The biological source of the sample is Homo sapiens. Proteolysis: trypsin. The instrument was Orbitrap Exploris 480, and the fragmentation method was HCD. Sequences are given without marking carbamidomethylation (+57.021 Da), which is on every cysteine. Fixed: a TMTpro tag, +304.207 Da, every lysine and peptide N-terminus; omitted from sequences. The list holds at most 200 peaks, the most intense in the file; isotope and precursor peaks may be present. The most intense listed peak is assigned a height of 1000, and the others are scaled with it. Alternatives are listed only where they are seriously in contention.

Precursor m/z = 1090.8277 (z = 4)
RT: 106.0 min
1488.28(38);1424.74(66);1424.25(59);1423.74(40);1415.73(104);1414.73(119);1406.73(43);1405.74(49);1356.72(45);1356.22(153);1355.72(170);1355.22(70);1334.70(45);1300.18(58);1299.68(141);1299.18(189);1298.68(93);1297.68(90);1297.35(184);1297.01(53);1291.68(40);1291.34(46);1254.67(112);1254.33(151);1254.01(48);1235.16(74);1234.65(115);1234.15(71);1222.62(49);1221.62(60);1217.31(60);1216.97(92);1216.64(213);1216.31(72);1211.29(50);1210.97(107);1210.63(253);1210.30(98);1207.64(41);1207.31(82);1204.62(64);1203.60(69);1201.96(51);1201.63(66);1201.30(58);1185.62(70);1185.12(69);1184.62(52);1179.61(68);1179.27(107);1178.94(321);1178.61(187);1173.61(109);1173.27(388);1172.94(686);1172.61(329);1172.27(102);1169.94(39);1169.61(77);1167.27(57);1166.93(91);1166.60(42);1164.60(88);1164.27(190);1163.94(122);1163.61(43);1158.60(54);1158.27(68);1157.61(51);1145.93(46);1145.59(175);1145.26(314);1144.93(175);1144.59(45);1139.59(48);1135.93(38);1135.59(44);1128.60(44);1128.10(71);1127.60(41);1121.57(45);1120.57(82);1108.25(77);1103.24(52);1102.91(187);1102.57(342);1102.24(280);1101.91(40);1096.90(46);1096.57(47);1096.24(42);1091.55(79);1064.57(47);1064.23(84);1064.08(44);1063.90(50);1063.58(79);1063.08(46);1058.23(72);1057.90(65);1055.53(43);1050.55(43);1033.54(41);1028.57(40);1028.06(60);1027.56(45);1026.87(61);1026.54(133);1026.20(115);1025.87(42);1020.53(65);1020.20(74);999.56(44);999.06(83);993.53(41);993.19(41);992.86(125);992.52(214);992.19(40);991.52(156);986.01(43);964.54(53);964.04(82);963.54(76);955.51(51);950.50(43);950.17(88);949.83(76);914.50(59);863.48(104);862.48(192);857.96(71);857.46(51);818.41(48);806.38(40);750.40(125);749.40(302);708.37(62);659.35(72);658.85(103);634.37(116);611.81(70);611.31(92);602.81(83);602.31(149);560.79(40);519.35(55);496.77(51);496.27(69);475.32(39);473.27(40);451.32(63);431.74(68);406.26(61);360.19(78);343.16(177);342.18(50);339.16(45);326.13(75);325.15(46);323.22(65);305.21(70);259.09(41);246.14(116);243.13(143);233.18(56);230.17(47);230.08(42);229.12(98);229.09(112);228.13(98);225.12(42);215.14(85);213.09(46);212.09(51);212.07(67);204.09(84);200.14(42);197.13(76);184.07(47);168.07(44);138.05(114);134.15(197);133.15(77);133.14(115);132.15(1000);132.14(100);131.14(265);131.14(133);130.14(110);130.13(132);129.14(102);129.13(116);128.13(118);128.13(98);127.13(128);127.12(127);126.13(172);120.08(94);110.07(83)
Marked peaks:
- y2 +NL, 246.14
- y3 +N, 360.19
- y4 +L, 473.27
- y10, 1172.61
- b1 +T, 406.26
- b2 +I, 519.35
- b3 +D, 634.37
- b4 +D, 749.40
- b5 +L, 862.48
- b6 +E, 991.52
- b7 +E, 1120.57
- b8 +T, 1221.62
- b9 +L, 1334.70
- b10 +A, 1405.74
- b14^2, 1063.08
- b15^2 +E, 1127.60
- b16^2 +N, 1184.62
- b17^2 +V, 1234.15
- b18^2 +E, 1298.68
- b19^2 +I, 1355.22
- b20^2 +H, 1423.74
- b21^3 +Q, 992.19
- b22^3 +T, 1025.87
- b24^3 +LD, 1101.91
- b25^3 +Q, 1144.59
- y2-H2O, 228.13
- y2-NH3, 229.12
- y3-H2O, 342.18
- y3-NH3, 343.16
- b8-H2O, 1203.60
- b20-H2O^2, 1414.73
- Imm-H, 110.07
- cleaved tag, 305.21
- tag reporter, 126.13
- tag reporter, 127.12
- tag reporter, 127.13
- tag reporter, 128.13
- tag reporter, 128.13
- tag reporter, 129.13
- tag reporter, 129.14
- tag reporter, 130.13
- tag reporter, 130.14
- tag reporter, 131.14
- tag reporter, 131.14
- tag reporter, 132.14
- tag reporter, 132.15
- tag reporter, 133.14
- tag reporter, 133.15
- tag reporter, 134.15
- b4 isotope, 750.40
- b5 isotope, 863.48
- b22^3 isotope, 1026.20
- b22^3 2nd isotope, 1026.54
- b22^3 3rd isotope, 1026.87
- b14^2 isotope, 1063.58
- b14^2 2nd isotope, 1064.08
- b7 isotope, 1121.57
- b15^2 isotope, 1128.10
- b15^2 2nd isotope, 1128.60
- b25^3 isotope, 1144.93
- b25^3 2nd isotope, 1145.26
- b25^3 3rd isotope, 1145.59
- y10 isotope, 1173.61
- b16^2 isotope, 1185.12
- b16^2 2nd isotope, 1185.62
- b8 isotope, 1222.62
- b17^2 isotope, 1234.65
- b17^2 2nd isotope, 1235.16
- b18^2 isotope, 1299.18
- b18^2 2nd isotope, 1299.68
- b18^2 3rd isotope, 1300.18
- b19^2 isotope, 1355.72
- b19^2 2nd isotope, 1356.22
- b19^2 3rd isotope, 1356.72
- b10 isotope, 1406.73
- b20^2 isotope, 1424.25
- b20^2 2nd isotope, 1424.74
Best candidate: TIDDLEETLASAKEENVEIHQTLDQTLLELNNL (prob. 0.99)
Molecular formula: C176[13C]14H313N43[15N]4O68
Order taken from the database: S11-E14, T26-E29, N32-L33